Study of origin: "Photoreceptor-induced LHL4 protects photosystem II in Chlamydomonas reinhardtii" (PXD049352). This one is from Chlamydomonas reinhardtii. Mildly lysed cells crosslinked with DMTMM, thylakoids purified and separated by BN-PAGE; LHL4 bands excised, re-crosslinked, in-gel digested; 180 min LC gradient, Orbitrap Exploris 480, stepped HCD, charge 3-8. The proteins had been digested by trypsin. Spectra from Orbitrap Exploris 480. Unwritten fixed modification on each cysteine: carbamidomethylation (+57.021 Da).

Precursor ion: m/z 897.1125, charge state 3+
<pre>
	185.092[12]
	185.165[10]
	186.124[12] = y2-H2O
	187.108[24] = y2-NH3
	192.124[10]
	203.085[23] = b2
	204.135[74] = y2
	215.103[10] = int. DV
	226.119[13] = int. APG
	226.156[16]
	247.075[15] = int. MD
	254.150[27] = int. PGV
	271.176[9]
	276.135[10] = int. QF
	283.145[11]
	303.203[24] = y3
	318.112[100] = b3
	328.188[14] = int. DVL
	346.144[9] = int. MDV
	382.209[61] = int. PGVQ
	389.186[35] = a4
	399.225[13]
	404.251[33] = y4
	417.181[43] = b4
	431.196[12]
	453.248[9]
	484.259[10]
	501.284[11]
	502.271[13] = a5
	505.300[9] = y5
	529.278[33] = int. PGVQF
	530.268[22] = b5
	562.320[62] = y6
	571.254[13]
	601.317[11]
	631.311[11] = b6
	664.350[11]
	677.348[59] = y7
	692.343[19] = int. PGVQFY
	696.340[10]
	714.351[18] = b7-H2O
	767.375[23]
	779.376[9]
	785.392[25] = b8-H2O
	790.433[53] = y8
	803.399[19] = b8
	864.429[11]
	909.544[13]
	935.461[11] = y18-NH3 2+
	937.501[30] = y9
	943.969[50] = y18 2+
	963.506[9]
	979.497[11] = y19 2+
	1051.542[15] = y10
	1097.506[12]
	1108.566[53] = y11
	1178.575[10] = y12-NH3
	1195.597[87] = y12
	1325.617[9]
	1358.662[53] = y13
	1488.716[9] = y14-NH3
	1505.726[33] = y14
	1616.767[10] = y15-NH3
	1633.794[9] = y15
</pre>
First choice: AMDVLTTAPGVQFYSGNFLDGTTVGK (confidence 0.99)
Explained intensity: 83%
Bonds covered: 21 of 25
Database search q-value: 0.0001
Protein's organism: Chlamydomonas reinhardtii
Measured neutral mass: 2688.316 Da
Stretches of unproven order: A1-M2, P9-V11, G25-K26